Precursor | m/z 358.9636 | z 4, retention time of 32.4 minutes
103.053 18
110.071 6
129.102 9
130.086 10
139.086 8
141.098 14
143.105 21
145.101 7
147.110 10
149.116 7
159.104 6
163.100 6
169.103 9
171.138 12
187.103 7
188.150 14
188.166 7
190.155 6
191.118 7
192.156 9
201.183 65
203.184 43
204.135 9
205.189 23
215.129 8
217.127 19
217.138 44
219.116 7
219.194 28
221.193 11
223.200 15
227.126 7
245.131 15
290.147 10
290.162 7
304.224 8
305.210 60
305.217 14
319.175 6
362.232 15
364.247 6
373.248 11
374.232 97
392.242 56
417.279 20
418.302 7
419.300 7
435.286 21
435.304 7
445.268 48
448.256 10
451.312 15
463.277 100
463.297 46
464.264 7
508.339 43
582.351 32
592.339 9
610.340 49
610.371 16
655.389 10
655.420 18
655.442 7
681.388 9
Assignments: y1+ +K[+304.2054] (451.31), y2+ +G (508.34), y3+ +F (655.42), b1+ +[+304.2054]-S (392.24), b2+ +A (463.28), b3+ +F (610.34), b4+ +A (681.39), b2-H2O+ (445.27), b3-H2O+ (592.34), a1+ (364.25), a2+ (435.29), a3+ (582.35), int. AFA (290.15), whole tag (305.21)
Proposed sequence: [+304.2054]-SAFAPFGK[+304.2054]
Probability: 99%
Runners-up: n/a
PTMs: an iTRAQ 8-plex tag on the N-terminus and an iTRAQ 8-plex tag on K8
Chemical formula: C54[13C]14H105N15[15N]2O16
Precursor error: -5.8 ppm
Source protein: RRM domain-containing protein (TIAL1, A0ABI7WXW4)
Residues: 115-122
Taxon: Felis catus
Precursor neutral mass: 1431.825 Da
Order not fixed by the main ion series: none

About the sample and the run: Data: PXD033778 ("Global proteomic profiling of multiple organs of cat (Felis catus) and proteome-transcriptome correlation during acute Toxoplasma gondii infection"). The sample analysed here came from Felis catus. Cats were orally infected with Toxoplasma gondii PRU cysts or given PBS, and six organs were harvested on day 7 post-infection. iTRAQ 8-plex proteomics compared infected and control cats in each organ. enzyme=trypsin. The experiment used TripleTOF 5600 as its mass spectrometer.